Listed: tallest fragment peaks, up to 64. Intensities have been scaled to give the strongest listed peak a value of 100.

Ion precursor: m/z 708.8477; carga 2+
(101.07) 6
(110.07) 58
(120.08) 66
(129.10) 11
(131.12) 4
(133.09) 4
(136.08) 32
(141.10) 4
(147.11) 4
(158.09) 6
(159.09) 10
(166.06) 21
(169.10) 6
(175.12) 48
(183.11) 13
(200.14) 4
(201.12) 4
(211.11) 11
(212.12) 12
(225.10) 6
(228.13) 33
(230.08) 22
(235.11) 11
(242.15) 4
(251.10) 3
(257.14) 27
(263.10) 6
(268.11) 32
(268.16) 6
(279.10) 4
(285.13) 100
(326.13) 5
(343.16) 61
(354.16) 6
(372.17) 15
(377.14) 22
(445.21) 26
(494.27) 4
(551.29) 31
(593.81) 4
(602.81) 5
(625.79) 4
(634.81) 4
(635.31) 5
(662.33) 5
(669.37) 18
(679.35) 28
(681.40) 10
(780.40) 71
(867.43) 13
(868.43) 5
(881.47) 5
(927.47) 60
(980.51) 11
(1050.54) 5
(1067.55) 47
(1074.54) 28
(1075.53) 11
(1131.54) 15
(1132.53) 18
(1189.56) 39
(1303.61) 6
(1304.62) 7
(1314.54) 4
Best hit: INDFFATNGYVR, 0.80; or INDFFTANGYVR, 0.20
The peaks leave doubt about the order of one residue pair.
Marked peaks (top candidate): immonium F = 120.08; immonium Y = 136.08; y1-NH3 = 158.09; y1 = 175.12; a2 = 200.14; b2-NH3 = 211.11; b2 = 228.13; int. ND = 230.08; int. DF-CO = 235.11; int. DF = 263.10; b3-NH3 = 326.13; b3 = 343.16; int. NDF = 377.14; y4 = 494.27; y7 = 780.40; y8 = 927.47; y9 = 1074.54; y10 = 1189.56; y11 = 1303.61

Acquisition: The digestion used trypsin. The spectra were recorded on Q Exactive.